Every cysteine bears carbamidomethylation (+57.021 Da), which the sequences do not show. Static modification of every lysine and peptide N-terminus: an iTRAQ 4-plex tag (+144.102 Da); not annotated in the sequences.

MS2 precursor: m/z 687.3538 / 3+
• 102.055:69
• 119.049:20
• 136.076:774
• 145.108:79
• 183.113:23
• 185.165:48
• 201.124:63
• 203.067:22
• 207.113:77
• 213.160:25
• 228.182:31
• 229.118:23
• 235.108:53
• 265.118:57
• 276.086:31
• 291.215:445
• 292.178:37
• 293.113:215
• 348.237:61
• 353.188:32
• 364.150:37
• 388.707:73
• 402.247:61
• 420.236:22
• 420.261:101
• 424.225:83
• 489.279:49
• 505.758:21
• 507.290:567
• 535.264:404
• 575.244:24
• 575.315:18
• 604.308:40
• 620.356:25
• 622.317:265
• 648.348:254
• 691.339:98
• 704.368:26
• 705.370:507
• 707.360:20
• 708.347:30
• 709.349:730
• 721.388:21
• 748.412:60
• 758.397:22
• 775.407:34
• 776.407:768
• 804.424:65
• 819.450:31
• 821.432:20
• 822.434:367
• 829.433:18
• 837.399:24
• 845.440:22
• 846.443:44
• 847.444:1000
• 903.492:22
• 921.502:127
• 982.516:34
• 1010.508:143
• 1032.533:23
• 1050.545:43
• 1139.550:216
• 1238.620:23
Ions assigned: immonium E at 102.055 | immonium Y at 136.076 | tag ion at 145.108 | int. LS-H2O at 183.113 | int. VL-CO at 185.165 | int. LS at 201.124 | int. SD at 203.067 | int. AY-CO at 207.113 | int. VL at 213.160 | int. DL at 229.118 | int. AY at 235.108 | int. YE-CO at 265.118 | y1 at 291.215 | b1 at 292.178 | int. YE at 293.113 | int. AYE at 364.150 | y2-H2O at 402.247 | b2 at 420.236 | y2 at 420.261 | y3-H2O at 489.279 | y3 at 507.290 | b3 at 535.264 | y4-H2O at 604.308 | a4 at 620.356 | y4 at 622.317 | b4 at 648.348 | y5-H2O at 691.339 | b5 at 705.370 | y5 at 709.349 | a6 at 748.412 | b6-H2O at 758.397 | b6 at 776.407 | y6-H2O at 804.424 | a7 at 819.450 | y6 at 822.434 | b7-H2O at 829.433 | b7 at 847.444 | y7-H2O at 903.492 | y7 at 921.502 | a8 at 982.516 | b8 at 1010.508 | y8-H2O at 1032.533 | y8 at 1050.545 | b9 at 1139.550 | b10 at 1238.620
Plausible peptides:
1. FQDLGAAYEVLSDSEK [99%]
Modified residues: only the fixed ones | Calculated mass: 2059.0353 Da | Protein match: DnaJ homolog subfamily B member 11 (Dnajb11, Q99KV1) | Residues: 67-82 | Measured neutral mass: 2059.040 Da | Order not fixed by the main ion series: none

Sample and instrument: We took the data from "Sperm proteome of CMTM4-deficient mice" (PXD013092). This one is from Mus musculus. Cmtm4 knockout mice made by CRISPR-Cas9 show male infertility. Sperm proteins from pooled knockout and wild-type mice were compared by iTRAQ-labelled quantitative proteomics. Sample conditions: material: sperm; itraq mix: Cmtm4 knockout and wild type. enzyme=trypsin. Instrument of acquisition: Q Exactive.